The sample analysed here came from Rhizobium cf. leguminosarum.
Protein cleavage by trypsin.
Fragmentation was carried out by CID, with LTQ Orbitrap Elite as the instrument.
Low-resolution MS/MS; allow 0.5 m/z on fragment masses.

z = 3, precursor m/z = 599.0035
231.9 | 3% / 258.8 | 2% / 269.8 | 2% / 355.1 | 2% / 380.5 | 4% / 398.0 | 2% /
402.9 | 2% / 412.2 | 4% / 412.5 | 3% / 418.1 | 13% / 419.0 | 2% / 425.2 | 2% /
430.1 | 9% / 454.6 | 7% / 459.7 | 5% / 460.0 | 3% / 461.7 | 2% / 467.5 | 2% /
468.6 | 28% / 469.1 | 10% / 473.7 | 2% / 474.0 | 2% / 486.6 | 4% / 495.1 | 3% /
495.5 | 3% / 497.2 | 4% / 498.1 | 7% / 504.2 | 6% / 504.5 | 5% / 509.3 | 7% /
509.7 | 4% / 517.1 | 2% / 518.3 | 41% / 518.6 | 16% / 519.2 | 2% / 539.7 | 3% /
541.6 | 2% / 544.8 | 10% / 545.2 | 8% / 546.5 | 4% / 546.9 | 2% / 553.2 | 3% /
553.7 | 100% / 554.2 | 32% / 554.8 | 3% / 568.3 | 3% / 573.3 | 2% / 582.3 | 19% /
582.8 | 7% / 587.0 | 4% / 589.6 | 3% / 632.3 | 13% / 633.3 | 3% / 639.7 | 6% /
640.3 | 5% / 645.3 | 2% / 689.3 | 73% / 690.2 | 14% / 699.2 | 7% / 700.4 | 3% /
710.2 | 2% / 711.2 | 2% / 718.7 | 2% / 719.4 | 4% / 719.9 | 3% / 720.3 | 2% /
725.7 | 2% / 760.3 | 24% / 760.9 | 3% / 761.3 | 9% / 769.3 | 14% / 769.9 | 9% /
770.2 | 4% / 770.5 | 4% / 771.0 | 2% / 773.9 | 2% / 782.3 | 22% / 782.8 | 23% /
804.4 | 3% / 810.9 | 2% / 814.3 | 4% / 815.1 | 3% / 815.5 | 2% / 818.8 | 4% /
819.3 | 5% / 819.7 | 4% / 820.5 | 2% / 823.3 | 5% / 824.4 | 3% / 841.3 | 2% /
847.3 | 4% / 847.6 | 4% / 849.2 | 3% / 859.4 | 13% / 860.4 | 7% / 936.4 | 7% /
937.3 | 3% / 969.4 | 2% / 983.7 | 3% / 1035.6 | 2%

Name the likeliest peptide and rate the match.
GTLRPGQIIVAGDVWGR (prob. 99%)

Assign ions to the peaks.
y3 418.1, y3 iso1 419.0, y8²⁺ 430.1, b9²⁺ 468.6, b10²⁺ 518.3, b11-H2O²⁺ 544.8, b11²⁺ 553.7, b6 or b12²⁺ 582.3, y5 632.3, y5 iso1 633.3, y6 689.3, y6 iso1 690.2, b7 710.2, y7 760.3, b15²⁺ 782.8, y8 859.4, y8 iso1 860.4, b9 936.4, b9 iso1 937.3, b10 1035.6

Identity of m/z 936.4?
m/z 936.4, ion b9, the first 9 residues (GTLRPGQII), charge 1+.

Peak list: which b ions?
b7, b9, b10, b11 and b15.

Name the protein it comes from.
Translation initiation factor IF-2 (infB, A0AAE2SYS8, Rhizobium leguminosarum), residues 617 to 633 (shared; other genes: 1).

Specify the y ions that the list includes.
y3, y5, y6, y7 and y8.